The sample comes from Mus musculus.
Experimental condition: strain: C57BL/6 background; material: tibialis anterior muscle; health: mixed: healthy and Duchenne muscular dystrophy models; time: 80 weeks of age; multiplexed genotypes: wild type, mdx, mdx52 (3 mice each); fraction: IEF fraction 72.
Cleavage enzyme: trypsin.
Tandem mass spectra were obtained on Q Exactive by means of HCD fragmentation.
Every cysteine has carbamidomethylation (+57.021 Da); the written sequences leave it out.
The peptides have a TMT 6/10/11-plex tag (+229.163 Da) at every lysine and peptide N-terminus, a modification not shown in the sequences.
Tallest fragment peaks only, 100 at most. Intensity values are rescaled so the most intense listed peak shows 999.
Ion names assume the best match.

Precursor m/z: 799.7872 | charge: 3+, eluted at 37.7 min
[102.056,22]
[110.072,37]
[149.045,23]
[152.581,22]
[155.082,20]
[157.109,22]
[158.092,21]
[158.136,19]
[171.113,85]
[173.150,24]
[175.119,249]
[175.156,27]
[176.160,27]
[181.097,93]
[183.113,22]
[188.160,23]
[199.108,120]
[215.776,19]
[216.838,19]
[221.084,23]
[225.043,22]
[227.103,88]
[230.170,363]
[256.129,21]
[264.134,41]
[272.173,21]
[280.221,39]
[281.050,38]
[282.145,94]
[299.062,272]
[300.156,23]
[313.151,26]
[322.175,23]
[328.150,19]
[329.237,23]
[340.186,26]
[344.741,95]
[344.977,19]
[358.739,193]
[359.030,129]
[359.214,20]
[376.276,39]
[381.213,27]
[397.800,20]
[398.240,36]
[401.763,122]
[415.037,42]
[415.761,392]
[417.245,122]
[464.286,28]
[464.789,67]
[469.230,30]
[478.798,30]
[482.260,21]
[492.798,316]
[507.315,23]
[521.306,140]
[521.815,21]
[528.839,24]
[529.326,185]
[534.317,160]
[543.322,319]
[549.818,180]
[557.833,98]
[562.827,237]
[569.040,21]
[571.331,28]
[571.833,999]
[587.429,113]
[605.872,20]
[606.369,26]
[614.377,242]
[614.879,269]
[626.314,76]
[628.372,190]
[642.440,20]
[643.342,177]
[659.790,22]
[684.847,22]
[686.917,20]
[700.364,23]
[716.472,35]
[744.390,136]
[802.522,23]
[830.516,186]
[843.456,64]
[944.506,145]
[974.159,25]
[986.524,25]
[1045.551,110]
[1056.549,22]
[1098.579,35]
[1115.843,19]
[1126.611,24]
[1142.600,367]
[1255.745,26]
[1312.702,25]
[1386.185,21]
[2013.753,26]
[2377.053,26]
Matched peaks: {"y1": 175.119, "y3": 417.245, "y5": 643.342, "y5^2": 322.175, "y6": 744.390, "y7": 843.456, "y8": 944.506, "y9": 1045.551, "y10": 1142.600, "y12": 1312.702, "b1": 587.429, "b2": 716.472, "b2^2": 358.739, "b3": 830.516, "b3^2": 415.761, "b4^2": 464.286, "b5^2": 492.798, "b6^2": 543.322, "b7^2": 571.833, "b8": 1255.745, "b8^2": 628.372, "y1-H2O": 157.109, "y1-NH3": 158.092, "y5-NH3": 626.314, "b6-H2O^2": 534.317, "b7-H2O^2": 562.827, "a3": 802.522, "int(PG)": 155.082, "int(GI)": 171.113, "int(PT-H2O)": 181.097, "int(PT)": 199.108, "int(PE)": 227.103, "int(PGT)": 256.129, "int(PTT-H2O)": 282.145, "int(PTT)": 300.156, "int(PGTG)": 313.151, "int(TPE)": 328.150, "int(PEI)": 340.186, "int(PEIE)": 469.230, "Imm-E": 102.056, "cleaved tag": 230.170}
Candidate: KENPGTGIPTTVTPEIER
Conf.: 99%
Modifications: only the fixed ones; Formula: C99[13C]8H179N25[15N]2O34; Monoisotopic mass: 2396.3317 Da; Mass error: +3.4 ppm; Matched intensity: 66%; Source protein: Nebulin (Neb, A0A571BF58); Protein's organism: Mus musculus; Measured neutral mass: 2396.340 Da; Peptide ends: one end was not made by the enzyme; Order not fixed by the main ion series: P14-E15, I16-E17